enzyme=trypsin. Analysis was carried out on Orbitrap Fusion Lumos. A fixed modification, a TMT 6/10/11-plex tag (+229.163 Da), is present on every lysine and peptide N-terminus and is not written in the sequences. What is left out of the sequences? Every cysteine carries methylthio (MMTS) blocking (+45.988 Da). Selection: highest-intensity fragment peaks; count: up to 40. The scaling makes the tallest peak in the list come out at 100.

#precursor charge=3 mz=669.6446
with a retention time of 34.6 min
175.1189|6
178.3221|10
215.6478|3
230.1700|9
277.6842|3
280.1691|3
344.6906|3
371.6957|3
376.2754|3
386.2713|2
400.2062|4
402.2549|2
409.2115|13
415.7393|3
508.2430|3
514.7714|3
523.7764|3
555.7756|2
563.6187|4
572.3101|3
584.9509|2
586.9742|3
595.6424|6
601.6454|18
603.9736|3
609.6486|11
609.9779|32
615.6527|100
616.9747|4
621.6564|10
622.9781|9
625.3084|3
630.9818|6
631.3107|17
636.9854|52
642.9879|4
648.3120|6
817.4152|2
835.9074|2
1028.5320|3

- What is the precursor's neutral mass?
  From (m/z − 1.00728) × 3 we get 2005.912 Da.

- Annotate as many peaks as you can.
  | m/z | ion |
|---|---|
| 636.99 | parent-H3PO4+++ |
| 409.21 | y6++ |
| 230.17 | whole tag |
| 648.31 | parent-CH4SO+++ |
| 175.12 | y1+ |
| 400.21 | b4++ |
| 280.17 | y4++ |
| 215.65 | y3++ |
| 415.74 | b5-H3PO4++ |
| 277.68 | b3-H3PO4++ |
| 344.69 | y5++ |
| 817.42 | y6+ |
| 386.27 | b1+ |

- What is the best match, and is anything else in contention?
  RVS[Phospho]FEM[Oxidation]DEEERVR (prob. 99%)